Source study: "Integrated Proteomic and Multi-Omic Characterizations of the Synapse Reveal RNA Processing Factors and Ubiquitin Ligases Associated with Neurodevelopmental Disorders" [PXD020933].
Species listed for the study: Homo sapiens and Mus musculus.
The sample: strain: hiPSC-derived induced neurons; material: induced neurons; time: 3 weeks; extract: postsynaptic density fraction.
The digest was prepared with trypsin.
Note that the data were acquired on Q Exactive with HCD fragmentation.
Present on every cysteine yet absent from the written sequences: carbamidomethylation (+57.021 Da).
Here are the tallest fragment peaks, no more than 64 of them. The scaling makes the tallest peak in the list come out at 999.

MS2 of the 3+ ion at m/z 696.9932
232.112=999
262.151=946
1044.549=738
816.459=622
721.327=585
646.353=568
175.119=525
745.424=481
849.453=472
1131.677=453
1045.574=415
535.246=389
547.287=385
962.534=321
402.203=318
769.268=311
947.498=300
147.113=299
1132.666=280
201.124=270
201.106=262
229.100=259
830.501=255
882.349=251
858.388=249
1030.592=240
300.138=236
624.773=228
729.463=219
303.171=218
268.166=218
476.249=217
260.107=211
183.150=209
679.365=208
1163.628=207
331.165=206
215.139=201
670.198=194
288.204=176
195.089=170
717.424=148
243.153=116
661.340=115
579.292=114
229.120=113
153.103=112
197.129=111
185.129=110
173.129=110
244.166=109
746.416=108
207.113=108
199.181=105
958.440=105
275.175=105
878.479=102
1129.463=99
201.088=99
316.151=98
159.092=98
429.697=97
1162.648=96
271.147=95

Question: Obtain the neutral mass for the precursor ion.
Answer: Take the m/z, subtract 1.00728, multiply what remains by 3, and you get 2087.958 Da.

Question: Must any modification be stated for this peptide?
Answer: No modification to report.

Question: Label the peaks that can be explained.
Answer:
175.119 y1
300.138 internal PMA
476.249 y4
547.287 y5
646.353 y6
670.198 b5
745.424 y7
769.268 b6
816.459 y8
882.349 b7
947.498 y9
1044.549 y10

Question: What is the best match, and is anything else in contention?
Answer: CYCADVIYPMAVVATAER (confidence 0.99)
Another precursor seems to contribute: VESLLDELAFVR [z=2] - b2 229.120, b3 316.151, y7 849.453, y8 962.534, y10 1162.648